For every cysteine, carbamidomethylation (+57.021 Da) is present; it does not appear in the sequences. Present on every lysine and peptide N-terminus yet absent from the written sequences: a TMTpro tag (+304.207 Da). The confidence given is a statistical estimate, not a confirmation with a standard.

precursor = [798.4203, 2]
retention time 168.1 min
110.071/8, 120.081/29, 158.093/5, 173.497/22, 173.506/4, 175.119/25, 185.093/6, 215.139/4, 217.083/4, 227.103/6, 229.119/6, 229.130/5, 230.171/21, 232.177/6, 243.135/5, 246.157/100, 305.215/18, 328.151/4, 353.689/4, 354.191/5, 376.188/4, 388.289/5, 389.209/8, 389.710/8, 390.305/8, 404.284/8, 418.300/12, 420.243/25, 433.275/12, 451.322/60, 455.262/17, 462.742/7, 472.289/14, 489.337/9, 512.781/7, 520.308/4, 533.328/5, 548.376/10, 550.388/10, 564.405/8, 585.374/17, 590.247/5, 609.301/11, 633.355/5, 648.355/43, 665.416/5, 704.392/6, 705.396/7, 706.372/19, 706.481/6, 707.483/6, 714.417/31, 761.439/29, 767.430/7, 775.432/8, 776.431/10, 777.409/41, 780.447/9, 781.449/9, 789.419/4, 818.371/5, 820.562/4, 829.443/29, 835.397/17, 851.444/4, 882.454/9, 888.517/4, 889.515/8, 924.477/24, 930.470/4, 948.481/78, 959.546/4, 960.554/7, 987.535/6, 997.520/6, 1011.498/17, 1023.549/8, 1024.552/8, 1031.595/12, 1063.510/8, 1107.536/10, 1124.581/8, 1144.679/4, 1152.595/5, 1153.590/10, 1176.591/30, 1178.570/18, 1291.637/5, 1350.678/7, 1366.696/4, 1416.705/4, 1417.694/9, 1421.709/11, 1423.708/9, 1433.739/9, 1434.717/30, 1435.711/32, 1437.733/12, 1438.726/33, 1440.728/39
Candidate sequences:
- DIDLPETFDAR | 0.90
Calculated mass: 1594.8163 Da
Bonds covered: 7 of 10
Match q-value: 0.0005
Taxon: Mus musculus
Termini: one end was not made by the enzyme
Residues the ladder does not order: P5-E6, T7-D9
Fragment ions:
175.119 y1
246.157 y2
609.301 y5
835.397 y7
948.481 y8
1063.510 y9
1176.591 y10
420.243 b1
533.328 b2
648.355 b3
761.439 b4
987.535 b6
1350.678 b9
1421.709 b10
158.093 y1-NH3
229.130 y2-NH3
818.371 y7-NH3
930.470 y8-H2O
959.546 a6
789.419 prec-H2O++
328.151 int PET
590.247 int PETFD
120.081 imm(F)
305.215 intact tag

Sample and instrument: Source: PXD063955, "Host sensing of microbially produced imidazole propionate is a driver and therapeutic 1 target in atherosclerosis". The biological material was derived from Mus musculus. Proteolysis: trypsin. Instrument used: Orbitrap Fusion. Fragmentation used: HCD.